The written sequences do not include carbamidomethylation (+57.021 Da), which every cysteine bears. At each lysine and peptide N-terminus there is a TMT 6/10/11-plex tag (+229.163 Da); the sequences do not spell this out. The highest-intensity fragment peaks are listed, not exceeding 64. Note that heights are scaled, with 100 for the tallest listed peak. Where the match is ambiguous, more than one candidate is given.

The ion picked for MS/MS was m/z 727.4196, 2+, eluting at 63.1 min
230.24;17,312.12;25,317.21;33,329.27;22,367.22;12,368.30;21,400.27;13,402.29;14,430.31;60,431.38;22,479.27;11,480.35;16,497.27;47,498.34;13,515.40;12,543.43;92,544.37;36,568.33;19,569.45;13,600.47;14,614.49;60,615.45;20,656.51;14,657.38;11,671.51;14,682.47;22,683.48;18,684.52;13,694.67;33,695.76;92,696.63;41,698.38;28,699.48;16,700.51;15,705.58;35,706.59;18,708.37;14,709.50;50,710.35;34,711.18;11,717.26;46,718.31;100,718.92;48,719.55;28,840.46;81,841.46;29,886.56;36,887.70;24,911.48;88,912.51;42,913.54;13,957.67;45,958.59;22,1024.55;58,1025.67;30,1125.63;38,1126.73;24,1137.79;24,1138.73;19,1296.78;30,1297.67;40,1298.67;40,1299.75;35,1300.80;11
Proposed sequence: SLLAGTNAPAPGR, probability 99%
Formula: C60[13C]4H109N18[15N]O19; Error: -0.4 ppm; Backbone bonds with an ion: 10 of 12; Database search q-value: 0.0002; From protein: Thiol methyltransferase 1-like (Synpcc7942_0124, Q31S13); Protein positions: 33-45; Organism: Synechococcus elongatus; Order not shown by the fragments: P11-R13
Ions assigned: y3-17 = 312.12; b1 = 317.21; y3 = 329.27; y4 = 400.27; a2 = 402.29; b2 = 430.31; b2+i = 431.38; y5-18 = 479.27; y5-17 = 480.35; y5 = 497.27; y5+i = 498.34; a3 = 515.40; b3 = 543.43; b3+i = 544.37; y6 = 568.33; b4 = 614.49; b4+i = 615.45; b5 = 671.51; y7 = 682.47; precursor-18(2+) = 718.31; y9 = 840.46; y9+i = 841.46; b7 = 886.56; b7+i = 887.70; y10 = 911.48; y10+i = 912.51; b8 = 957.67; b8+i = 958.59; y11 = 1024.55; y11+i = 1025.67; b10 = 1125.63; b10+i = 1126.73; y12 = 1137.79; y12+i = 1138.73

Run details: Sample from Synechococcus elongatus PCC 7942 = FACHB-805. The sample: strain: PCC 7942; time: dusk; extract: insoluble pellet fraction. Protein digestion was performed with trypsin. The instrument was Orbitrap Fusion Lumos, and the fragmentation method was CID. Fragment tolerance: 0.5 m/z.